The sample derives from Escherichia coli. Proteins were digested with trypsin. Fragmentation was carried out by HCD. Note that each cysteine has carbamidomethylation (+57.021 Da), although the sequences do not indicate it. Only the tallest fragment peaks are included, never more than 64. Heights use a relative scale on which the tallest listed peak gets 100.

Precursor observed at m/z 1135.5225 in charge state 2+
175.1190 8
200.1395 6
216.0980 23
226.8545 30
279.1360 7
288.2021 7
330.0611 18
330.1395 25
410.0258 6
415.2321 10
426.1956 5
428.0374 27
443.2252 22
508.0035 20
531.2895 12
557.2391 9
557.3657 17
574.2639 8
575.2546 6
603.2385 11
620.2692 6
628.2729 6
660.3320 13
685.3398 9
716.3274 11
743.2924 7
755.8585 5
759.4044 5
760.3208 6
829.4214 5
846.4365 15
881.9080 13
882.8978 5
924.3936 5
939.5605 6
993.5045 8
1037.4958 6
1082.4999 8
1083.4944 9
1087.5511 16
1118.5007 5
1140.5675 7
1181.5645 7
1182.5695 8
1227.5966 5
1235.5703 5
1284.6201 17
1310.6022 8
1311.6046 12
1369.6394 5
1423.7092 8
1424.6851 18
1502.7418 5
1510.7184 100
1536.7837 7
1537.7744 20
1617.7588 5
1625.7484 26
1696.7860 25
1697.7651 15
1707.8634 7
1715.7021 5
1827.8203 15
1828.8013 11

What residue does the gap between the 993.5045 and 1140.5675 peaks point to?
Taking the difference yields 147.0630, in agreement with phenylalanine (F), residue mass 147.0684.

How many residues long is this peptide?
21 residues.

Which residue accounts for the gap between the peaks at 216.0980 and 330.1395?
Measured gap 114.0415 versus residue mass 114.0429: a match to asparagine (N).

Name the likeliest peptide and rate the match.
TNNLMADPEGSFFSVEGGEIR 99%

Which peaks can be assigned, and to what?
{"175.1190": "y1", "216.0980": "b2", "288.2021": "y2", "330.1395": "b3", "415.2321": "a4", "426.1956": "b4-NH3", "443.2252": "b4", "531.2895": "y5", "557.2391": "b5-NH3", "574.2639": "b5", "628.2729": "b6-NH3", "660.3320": "y6", "743.2924": "b7-NH3", "755.8585": "y14²⁺", "759.4044": "y7", "760.3208": "b7", "846.4365": "y8", "993.5045": "y9", "1140.5675": "y10", "1227.5966": "y11", "1284.6201": "y12", "1510.7184": "y14", "1625.7484": "y15", "1696.7860": "y16", "1827.8203": "y17"}
Another precursor seems to contribute: IDGNYGIILEVNCQTDFVAK [z=2] - b6 620.2692, y9 1082.4999, y10 1181.5645, y11 1310.6022